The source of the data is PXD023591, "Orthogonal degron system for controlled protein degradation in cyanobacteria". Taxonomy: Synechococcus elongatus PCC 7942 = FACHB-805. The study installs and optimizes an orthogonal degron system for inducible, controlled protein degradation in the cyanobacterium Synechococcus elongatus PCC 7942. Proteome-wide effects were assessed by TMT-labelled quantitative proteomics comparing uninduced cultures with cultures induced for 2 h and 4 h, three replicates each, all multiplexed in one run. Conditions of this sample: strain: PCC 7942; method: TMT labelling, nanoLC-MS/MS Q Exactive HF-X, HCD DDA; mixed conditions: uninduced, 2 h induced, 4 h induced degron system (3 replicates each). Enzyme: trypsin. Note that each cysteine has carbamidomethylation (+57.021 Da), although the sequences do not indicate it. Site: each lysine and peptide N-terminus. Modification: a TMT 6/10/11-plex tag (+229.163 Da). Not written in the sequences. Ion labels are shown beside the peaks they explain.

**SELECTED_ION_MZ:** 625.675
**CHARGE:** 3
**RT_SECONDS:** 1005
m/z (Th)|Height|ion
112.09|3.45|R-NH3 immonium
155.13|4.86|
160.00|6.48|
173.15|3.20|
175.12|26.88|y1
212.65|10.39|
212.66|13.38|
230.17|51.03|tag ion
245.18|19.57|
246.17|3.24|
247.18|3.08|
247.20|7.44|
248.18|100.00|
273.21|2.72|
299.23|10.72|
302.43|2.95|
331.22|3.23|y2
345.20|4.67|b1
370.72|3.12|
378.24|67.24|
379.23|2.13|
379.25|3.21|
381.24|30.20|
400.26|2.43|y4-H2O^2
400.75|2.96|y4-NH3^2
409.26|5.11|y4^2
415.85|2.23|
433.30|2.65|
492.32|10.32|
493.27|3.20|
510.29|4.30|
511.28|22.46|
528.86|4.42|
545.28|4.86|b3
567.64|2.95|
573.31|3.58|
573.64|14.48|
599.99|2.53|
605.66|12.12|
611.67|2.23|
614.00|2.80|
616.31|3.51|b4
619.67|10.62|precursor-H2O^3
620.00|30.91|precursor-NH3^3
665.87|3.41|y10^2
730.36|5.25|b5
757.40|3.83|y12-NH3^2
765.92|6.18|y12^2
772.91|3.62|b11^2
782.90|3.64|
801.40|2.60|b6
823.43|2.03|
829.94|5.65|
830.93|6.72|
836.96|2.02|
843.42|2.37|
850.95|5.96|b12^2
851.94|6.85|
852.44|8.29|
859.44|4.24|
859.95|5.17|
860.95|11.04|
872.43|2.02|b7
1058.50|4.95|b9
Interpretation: DAEANAAADKERR, 99%
Elemental formula: C71[13C]8H133N23[15N]2O27; Matched intensity: 30%; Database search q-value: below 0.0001; Neutral mass: 1874.003 Da